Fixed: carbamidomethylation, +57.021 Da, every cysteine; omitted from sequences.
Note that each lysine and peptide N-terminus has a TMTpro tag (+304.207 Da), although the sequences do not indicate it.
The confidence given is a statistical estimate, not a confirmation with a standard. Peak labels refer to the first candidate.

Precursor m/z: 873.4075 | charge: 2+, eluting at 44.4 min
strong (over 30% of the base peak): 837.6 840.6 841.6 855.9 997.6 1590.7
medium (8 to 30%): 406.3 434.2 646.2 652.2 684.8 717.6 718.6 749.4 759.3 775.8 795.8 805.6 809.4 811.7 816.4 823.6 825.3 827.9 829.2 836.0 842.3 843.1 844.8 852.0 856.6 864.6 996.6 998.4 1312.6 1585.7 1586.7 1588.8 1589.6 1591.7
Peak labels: 997.6 = y10, 1312.6 = y13 +LSD, 434.2 = b1 +E, 749.4 = b4 +LSD, 996.6 = b6 +SC, 406.3 = a1, 864.6 = precursor-H2O++
Proposed sequence: ELSDSCEGAFGGGR - 90%
Calculated monoisotopic mass: 1744.8011 Da; Error: -0.4 ppm; Intensity explained: 15%; Backbone bonds with an ion: 3 of 13; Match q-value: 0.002; Observed mass: 1744.800 Da; Order not shown by the fragments: L2-D4, S5-C6, E7-R14

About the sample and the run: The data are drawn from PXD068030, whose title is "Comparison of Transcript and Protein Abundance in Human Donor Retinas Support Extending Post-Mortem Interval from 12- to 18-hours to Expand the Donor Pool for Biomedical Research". The origin of the sample is Homo sapiens. The sample: material: retina (macular punch inferior to fovea); mixed in multiplex: post-mortem interval 12 h and 18 h, 7 donors; fraction: high pH fraction 17% acetonitrile. Protease used: trypsin. Fragmentation was carried out by CID, with Orbitrap Eclipse as the instrument. The fragment scans are low resolution (about ±0.5 m/z).